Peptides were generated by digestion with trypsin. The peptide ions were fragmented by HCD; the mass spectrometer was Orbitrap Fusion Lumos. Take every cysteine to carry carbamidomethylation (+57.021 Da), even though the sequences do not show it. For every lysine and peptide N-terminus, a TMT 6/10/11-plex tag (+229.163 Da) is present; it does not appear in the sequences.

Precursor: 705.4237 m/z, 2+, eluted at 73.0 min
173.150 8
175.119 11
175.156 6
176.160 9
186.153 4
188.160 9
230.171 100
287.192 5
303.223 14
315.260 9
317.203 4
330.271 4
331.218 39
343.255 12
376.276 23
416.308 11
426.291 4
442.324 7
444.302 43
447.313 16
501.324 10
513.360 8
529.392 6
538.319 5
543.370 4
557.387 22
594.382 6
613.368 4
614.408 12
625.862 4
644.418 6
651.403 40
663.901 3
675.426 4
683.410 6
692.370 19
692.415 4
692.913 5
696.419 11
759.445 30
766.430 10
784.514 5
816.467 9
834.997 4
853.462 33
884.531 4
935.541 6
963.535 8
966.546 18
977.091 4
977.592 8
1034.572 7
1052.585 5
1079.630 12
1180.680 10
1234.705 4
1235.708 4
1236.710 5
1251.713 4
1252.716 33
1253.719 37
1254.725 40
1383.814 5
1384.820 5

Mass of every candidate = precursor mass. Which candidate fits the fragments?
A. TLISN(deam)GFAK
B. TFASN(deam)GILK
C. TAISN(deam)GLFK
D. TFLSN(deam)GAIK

A
b and y ion matches: 16 for A, 4 for B, 4 for C and 4 for D.

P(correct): 99%
Identified fragments: 230.171 [tag ion], 444.302 [b2+], 651.403 [y4+], 331.218 [b1+], 853.462 [y6+], 759.445 [b5+], 376.276 [y1+], 557.387 [b3+], 966.546 [y7+], 447.313 [y2+], 303.223 [a1+], 1079.630 [y8+], 416.308 [a2+], 696.419 [parent-H2O++], 766.430 [y5+], 816.467 [b6+], 963.535 [b7+], 1034.572 [b8+], 644.418 [b4+], 935.541 [a7+], 594.382 [y3+], 529.392 [a3+], 426.291 [b2-H2O+]